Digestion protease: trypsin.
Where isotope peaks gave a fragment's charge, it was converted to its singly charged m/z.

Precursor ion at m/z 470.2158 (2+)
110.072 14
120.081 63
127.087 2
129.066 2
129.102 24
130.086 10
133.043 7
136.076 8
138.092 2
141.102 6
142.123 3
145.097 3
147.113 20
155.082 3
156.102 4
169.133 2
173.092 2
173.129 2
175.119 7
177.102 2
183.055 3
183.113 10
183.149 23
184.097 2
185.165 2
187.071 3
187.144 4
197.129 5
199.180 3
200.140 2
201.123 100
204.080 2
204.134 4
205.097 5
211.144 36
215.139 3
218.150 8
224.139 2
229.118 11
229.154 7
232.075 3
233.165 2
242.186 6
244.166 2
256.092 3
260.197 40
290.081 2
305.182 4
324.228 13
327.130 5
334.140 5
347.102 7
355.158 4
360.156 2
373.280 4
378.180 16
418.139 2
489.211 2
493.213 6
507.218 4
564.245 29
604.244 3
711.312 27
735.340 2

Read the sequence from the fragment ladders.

The 2+ precursor ion, m/z 470.2158, has neutral mass 938.417 Da.

y ladder (C-terminus first), start = water + proton (19.018):
y1 147.113: +128.095 = K
y2 218.150: +71.037 = A
y3 378.180: +160.030 = C(+57.02)
y4 507.218: +129.038 = E
y5 564.245: +57.027 = G
y6 711.312: +147.067 = F
Beyond the last y ion, up to the whole peptide (MH+): 228.11 = perhaps D + L/I, or E + V, or M + P (order unknown)

Together the steps give <228.11>FGEC[Carbamidomethyl]AK, with each open stretch written as its mass.

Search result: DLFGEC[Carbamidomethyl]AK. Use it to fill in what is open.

- DL: calculated 228.111, observed 228.11
The peptide's calculated mass is 938.417 Da.

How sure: 99%
Fragment assignments:
a2+ 201.12
imm F 120.08
y5+ 564.25
y6+ 711.31
y1-H2O+ 129.10
y1+ 147.11
y3+ 378.18
b2+ 229.12
y1-NH3+ 130.09
y2+ 218.15
GEC[Carbamidomethyl] internal 347.10
imm C(cam) 133.04
FG internal 205.10
FGE internal 334.14
y4+ 507.22
C[Carbamidomethyl]A internal 232.08
GE internal 187.07
FG-CO internal 177.10
y2-H2O+ 200.14
EC[Carbamidomethyl] internal 290.08
y4-H2O+ 489.21
GEC[Carbamidomethyl]A internal 418.14
C[Carbamidomethyl]A-CO internal 204.08